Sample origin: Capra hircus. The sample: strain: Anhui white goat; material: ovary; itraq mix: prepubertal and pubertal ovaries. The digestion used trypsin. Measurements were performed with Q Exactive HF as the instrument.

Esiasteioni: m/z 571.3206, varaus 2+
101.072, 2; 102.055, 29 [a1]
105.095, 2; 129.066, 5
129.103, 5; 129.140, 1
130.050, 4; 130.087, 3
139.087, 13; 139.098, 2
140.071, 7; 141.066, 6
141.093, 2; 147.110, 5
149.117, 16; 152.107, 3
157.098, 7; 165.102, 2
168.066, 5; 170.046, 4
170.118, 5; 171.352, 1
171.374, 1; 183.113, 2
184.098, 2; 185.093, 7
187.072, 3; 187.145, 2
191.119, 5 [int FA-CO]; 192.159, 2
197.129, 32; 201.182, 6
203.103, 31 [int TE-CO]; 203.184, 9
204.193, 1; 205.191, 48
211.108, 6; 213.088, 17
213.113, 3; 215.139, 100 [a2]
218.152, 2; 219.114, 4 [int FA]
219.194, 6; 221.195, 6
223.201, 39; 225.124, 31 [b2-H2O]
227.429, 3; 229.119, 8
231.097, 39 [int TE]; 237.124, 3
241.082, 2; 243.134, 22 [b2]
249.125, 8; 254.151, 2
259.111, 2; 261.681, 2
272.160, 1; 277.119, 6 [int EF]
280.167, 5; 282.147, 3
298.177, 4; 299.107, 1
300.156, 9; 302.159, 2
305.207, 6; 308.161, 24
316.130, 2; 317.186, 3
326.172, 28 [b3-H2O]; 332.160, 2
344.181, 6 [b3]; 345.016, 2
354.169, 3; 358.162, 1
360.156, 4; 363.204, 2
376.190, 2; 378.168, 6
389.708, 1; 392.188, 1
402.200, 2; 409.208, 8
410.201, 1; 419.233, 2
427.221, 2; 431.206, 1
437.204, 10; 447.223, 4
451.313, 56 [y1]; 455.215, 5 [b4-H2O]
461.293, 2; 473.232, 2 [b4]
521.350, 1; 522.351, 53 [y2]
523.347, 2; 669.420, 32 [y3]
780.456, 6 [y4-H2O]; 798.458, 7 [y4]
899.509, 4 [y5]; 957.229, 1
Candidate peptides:
#1 ELTEFAK(itraq8), probability 95%
Formula: C45[13C]7H84N11[15N]O16
Theoretical neutral mass: 1140.6333 Da
Precursor mass error: -5.9 ppm
Intensity explained: 51%
Cleavages seen: 5 of 6
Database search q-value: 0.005
Measured neutral mass: 1140.627 Da